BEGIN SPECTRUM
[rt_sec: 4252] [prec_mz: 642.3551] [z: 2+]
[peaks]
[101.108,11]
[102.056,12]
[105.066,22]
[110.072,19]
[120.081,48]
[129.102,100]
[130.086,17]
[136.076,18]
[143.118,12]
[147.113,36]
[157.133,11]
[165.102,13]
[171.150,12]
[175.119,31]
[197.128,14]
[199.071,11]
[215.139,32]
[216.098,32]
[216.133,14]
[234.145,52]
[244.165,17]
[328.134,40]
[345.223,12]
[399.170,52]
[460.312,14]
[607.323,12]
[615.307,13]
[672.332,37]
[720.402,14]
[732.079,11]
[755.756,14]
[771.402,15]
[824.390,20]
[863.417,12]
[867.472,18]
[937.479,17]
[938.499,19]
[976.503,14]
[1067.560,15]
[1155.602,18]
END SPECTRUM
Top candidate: KGFGTFADLLSK
Confidence: probable
Modified residues: none | Formula: C60H94N14O17 | Theoretical neutral mass: 1282.6921 Da | Backbone bonds with an ion: 5 of 11 | From protein: Ribosomal protein S1 family protein (MXAN_3559, Q1D6H1) | Position in protein: 534-545 | Protein's organism: Myxococcus xanthus | Observed mass: 1282.696 Da | Stretches of unproven order: G2-D8
Marked peaks: {"101.108": "a1", "120.081": "Imm-F", "129.102": "y1-H2O", "130.086": "y1-NH3", "147.113": "y1", "216.133": "y2-H2O", "234.145": "y2", "460.312": "y4", "824.390": "b8", "937.479": "b9", "1155.602": "y11"}
Probably co-isolated: SQEAFIFDAVR, charge 2, m/z 641.83; its peaks: y1 175.119, b2 216.098, y3 345.223, y5 607.323, y6 720.402, y7 867.472

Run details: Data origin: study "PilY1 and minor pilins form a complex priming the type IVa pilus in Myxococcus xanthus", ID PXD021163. Species: Myxococcus xanthus DK 1622. The digest was prepared with trypsin. The measurements were made on Q Exactive.